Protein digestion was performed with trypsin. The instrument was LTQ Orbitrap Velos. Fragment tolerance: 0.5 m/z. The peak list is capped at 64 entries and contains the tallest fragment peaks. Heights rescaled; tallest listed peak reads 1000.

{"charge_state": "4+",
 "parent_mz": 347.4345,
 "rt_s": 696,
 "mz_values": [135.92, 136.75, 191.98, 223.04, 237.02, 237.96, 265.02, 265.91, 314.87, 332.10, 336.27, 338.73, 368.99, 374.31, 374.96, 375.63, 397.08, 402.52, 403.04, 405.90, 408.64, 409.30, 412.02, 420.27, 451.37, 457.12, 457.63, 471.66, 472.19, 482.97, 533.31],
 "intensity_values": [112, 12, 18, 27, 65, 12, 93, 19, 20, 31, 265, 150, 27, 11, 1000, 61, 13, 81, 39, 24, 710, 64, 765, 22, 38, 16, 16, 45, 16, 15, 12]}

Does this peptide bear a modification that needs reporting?
No reportable modification.

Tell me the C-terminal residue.
That is lysine (K).

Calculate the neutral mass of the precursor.
Multiplying (m/z − 1.00728) by 4 gives a neutral mass of 1385.709 Da.

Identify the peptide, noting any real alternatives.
{"YTGTERPHLQGK": "near certain, 99%"}

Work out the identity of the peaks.
374.96 y_10^3; 408.64 y_11^3; 135.92 imm Y; 265.02 b_2; 237.02 a_2; 471.66 b_8^2; 332.10 y_3

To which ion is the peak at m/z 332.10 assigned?
For m/z 332.10, the assignment is y_3: the last 3 residues (QGK), charge 1+.

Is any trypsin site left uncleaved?
Missed sites: 0.